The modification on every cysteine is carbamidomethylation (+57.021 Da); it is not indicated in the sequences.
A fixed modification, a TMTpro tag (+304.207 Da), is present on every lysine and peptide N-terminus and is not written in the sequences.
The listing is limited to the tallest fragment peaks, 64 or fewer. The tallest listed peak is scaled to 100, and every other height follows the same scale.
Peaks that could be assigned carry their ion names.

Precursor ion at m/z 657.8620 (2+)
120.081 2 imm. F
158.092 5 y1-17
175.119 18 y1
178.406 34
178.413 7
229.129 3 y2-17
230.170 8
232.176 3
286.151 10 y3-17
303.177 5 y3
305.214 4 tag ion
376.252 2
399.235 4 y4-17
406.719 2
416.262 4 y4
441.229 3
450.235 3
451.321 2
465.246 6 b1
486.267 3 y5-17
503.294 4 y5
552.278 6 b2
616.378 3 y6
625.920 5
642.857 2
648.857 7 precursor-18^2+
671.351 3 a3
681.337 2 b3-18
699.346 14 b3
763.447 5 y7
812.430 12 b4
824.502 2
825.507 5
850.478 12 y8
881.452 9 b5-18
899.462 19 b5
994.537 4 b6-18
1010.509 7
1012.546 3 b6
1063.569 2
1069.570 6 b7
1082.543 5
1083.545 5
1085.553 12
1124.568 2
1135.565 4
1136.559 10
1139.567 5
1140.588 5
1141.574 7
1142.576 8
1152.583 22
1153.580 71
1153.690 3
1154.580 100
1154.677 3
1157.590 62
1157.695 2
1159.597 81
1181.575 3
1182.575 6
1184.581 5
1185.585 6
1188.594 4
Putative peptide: CSFLSIGAR
Confidence in the match: 0.99
Precursor mass error: +0.6 ppm
Bond coverage: 8 of 8
Protein match: Amidophosphoribosyltransferase (PPAT, Q06203)
Protein's organism: Homo sapiens
Precursor neutral mass: 1313.709 Da
Termini: one end was not made by the enzyme
Order not fixed by the main ion series: none

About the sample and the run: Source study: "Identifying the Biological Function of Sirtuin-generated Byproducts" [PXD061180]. The sample was prepared from Homo sapiens. Sample conditions: strain: HCT116; material: cell lysate; extract: soluble fraction after 48-58 °C heat gradient; multiplexed treatments: water control, O-acetyl-ADP-ribose, ADP-ribose, nicotinamide, NAD, AMP (1 mM each). Digestion protease: trypsin. Mass spectrometer: Orbitrap Fusion Lumos. Fragmentation method: HCD.